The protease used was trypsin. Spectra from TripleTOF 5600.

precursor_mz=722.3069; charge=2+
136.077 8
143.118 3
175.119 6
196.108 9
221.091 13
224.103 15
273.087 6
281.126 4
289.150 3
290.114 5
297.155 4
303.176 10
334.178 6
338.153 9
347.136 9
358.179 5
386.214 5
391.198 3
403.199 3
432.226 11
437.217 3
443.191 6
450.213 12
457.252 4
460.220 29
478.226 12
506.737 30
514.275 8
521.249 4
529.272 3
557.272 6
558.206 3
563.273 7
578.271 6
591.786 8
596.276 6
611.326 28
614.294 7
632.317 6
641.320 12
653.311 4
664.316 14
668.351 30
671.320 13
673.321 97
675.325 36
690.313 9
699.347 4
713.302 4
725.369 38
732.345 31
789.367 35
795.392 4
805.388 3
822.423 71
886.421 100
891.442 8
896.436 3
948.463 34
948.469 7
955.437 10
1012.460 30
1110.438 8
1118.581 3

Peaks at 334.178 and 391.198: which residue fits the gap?
Measured gap 57.020 versus residue mass 57.021: a match to glycine (G).

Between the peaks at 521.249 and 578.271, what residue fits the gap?
The gap is 57.022, which matches glycine (G), residue mass 57.021.

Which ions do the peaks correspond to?
175.119 y1 +R; 303.176 y3 +GA; 450.213 y4 +M(+15.99); 521.249 y5 +A; 578.271 y6 +G; 675.325 y7 +P; 732.345 y8 +G; 789.367 y9 +G; 886.421 y10 +P; 1110.438 y12 +GS(+79.97); 221.091 b2 +YG; 334.178 b3 +L; 391.198 b4 +G; 386.214 y4-CH4SO; 457.252 y5-CH4SO; 514.275 y6-CH4SO; 611.326 y7-CH4SO; 668.351 y8-CH4SO; 725.369 y9-CH4SO; 822.423 y10-CH4SO; 955.437 y11-H3PO4; 478.226 y11-H3PO4^2; 1012.460 y12-H3PO4; 506.737 y12-H3PO4^2; 563.273 y13-H3PO4^2; 591.786 y14-H3PO4^2; 460.220 b5-H3PO4; 557.272 b6-H3PO4; 614.294 b7-H3PO4; 671.320 b8-H3PO4; 673.321 precursor-H3PO4^2; 690.313 precursor-CH4SO^2; 713.302 precursor-H2O^2; 347.136 internal AM(+15.99)GA; 437.217 internal PGGPGA; 136.077 imm(Y)

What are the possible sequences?
YGLGS(+79.97)PGGPGAM(+15.99)GAR - 99%